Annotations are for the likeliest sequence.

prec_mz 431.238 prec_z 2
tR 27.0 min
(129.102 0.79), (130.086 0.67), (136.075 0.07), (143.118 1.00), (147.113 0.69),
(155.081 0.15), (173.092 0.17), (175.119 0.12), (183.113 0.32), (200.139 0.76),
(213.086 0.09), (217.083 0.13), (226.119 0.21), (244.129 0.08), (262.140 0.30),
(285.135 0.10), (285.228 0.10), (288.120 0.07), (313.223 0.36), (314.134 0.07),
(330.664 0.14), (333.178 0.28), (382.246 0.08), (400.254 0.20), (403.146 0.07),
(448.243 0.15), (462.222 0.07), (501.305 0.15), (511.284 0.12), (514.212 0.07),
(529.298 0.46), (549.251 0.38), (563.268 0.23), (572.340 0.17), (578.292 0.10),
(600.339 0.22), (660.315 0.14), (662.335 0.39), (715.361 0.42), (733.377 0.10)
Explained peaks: y1 (147.113), y2 (262.140), y5 (563.268), y6 (662.335), y7 (733.377), b2 (200.139), b6 (600.339), b7 (715.361), y1-H2O (129.102), y1-NH3 (130.086), y2-H2O (244.129), b2-NH3 (183.113), a6 (572.340)
Potential peptides:
1. KAVVDSDK (confidence 0.95)
Elemental formula: C36H64N10O14
Share of listed intensity explained: 50%
Order taken from the database: V4-S6

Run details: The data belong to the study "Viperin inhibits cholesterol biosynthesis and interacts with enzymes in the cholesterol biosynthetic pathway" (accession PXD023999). The specimen is from Homo sapiens. Experimental condition: strain: HEK293T; material: cells; genotype: 3x-FLAG-viperin overexpression; treatment: anti-FLAG pull-down; extract: anti-FLAG immunoprecipitation. The enzyme used for digestion was trypsin. Fragmentation: HCD; instrument: Orbitrap Fusion.